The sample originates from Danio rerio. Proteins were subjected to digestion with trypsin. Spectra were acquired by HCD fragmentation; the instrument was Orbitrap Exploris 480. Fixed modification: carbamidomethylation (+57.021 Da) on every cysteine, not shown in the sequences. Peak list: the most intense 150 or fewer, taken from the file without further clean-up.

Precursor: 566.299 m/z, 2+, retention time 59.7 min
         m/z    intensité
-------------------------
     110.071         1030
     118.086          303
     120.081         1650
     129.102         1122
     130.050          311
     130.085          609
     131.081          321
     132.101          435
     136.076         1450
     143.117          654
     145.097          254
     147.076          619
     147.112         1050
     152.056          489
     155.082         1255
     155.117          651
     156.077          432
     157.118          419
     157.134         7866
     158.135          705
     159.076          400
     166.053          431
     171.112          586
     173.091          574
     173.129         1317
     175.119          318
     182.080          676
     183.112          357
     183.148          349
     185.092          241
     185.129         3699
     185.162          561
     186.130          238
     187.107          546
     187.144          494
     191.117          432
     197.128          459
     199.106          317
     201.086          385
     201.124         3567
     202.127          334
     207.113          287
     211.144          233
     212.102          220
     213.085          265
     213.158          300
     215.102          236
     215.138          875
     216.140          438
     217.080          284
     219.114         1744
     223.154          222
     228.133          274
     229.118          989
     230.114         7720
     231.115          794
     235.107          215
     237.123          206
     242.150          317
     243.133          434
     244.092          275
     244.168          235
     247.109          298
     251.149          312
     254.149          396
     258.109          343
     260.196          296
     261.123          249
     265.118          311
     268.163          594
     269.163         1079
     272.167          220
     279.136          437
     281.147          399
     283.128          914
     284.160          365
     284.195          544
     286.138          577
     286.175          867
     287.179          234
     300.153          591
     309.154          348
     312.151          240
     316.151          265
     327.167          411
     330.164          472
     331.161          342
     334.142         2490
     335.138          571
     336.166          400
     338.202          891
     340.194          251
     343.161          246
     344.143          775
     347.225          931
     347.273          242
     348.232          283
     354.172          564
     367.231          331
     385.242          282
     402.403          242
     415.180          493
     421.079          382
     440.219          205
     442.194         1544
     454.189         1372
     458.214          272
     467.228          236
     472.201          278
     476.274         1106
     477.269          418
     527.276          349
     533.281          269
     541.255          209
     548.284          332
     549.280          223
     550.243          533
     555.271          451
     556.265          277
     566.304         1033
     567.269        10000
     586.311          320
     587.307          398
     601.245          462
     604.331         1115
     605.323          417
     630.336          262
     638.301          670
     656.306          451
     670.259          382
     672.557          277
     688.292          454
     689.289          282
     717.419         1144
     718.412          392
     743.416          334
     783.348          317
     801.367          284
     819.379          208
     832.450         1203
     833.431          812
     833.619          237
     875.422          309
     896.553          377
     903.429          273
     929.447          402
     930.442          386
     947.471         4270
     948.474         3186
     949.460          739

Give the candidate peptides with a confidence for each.
- ALDDIQESIK	0.99

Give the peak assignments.
129.102 y1-H2O; 130.085 y1-NH3; 147.112 y1; 157.134 a2; 158.135 a2 isotope; 185.129 b2; 186.130 b2 isotope; 260.196 y2; 300.153 b3; 330.164 ESI internal; 344.143 LDD internal; 347.225 y3; 415.180 b4; 472.201 DDIQ internal; 476.274 y4; 586.311 y5-H2O; 587.307 y5-NH3; 604.331 y5; 717.419 y6; 832.450 y7; 929.447 y8-H2O; 930.442 y8-H2O isotope; 947.471 y8; 948.474 y8 isotope

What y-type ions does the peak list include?
y1, y2, y3, y4, y5, y6, y7 and y8.

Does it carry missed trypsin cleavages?
It has none.